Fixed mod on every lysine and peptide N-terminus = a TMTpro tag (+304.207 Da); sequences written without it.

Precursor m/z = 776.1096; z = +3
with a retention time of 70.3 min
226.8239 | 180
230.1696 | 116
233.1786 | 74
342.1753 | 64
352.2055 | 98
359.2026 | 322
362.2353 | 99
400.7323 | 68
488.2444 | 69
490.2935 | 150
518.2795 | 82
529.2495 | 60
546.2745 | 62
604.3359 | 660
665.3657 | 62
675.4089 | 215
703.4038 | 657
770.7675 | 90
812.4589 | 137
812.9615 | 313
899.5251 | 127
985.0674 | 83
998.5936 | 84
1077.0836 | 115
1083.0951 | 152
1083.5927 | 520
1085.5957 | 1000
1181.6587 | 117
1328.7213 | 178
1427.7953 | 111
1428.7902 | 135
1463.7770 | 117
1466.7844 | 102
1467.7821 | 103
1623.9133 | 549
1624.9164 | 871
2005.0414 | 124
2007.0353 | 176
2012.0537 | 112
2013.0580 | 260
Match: GQNVPVVFFNKEPSR
Certainty: almost certain
Next best: nothing close
PTMs: only the fixed ones; Chemical formula: C94[13C]14H170N24[15N]4O28; Calculated mass: 2325.3090 Da; Matched intensity: 53%; Bond coverage: 9 of 14; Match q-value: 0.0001
Interpreted peaks:
  342.1753 y(3)-NH3+
  359.2026 y(3)+
  362.2353 b(1)+
  488.2444 y(4)+
  490.2935 b(2)+
  604.3359 b(3)+
  675.4089 a(4)+
  703.4038 b(4)+
  812.4589 y(11)++
  899.5251 b(6)+
  998.5936 b(7)+
  1181.6587 y(7)+
  1328.7213 y(8)+
  1427.7953 y(9)+
  1428.7902 y(9)+ isotope
  1623.9133 y(11)+
  1624.9164 y(11)+ isotope

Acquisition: Digestion was done with trypsin. Acquired on Orbitrap Fusion Lumos.